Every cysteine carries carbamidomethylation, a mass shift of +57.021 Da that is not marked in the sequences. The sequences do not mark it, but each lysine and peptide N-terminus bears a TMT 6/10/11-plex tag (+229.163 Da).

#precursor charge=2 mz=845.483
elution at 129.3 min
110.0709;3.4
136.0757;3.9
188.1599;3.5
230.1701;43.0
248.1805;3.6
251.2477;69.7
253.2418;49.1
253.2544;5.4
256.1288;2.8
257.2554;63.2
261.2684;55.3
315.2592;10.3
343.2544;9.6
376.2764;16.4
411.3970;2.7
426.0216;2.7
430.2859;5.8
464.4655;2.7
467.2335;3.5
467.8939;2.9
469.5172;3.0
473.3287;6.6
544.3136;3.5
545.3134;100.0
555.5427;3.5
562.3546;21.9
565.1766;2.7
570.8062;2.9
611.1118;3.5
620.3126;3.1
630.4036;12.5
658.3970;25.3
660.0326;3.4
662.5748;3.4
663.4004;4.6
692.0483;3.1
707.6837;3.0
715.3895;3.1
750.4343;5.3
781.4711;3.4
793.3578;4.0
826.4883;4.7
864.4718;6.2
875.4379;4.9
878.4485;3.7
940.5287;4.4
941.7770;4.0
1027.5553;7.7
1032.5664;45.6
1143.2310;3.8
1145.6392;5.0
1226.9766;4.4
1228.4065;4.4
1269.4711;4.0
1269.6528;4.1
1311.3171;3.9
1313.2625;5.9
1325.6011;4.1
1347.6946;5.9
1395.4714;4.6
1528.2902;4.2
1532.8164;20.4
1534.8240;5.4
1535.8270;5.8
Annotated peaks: {"230.1701": "whole tag", "315.2592": "a1", "343.2544": "b1", "376.2764": "y1", "430.2859": "b2", "545.3134": "b3", "562.3546": "y2", "630.4036": "a4", "658.3970": "b4", "663.4004": "y3", "750.4343": "y4", "826.4883": "b6", "864.4718": "y5", "940.5287": "b7", "1027.5553": "b8", "1032.5664": "y7"}
Leading candidate: ISDIPANSTWK
Confidence in the match: 0.99
Formula: C71[13C]8H126N16[15N]2O22 | Calculated mass: 1688.9503 Da | Explained intensity: 43% | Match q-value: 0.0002 | Neutral mass: 1688.951 Da

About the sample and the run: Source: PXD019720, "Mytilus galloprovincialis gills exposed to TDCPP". Taxon: Mytilus galloprovincialis. Sample conditions: run type: fraction series; material: gills; mixed conditions: control, solvent control (acetone) and TDCPP 10 µg/L at 7 and 28 days; extract: high pH reversed-phase peptide fraction; fraction: fraction 6. enzyme=trypsin. Acquisition instrument: LTQ Orbitrap Elite.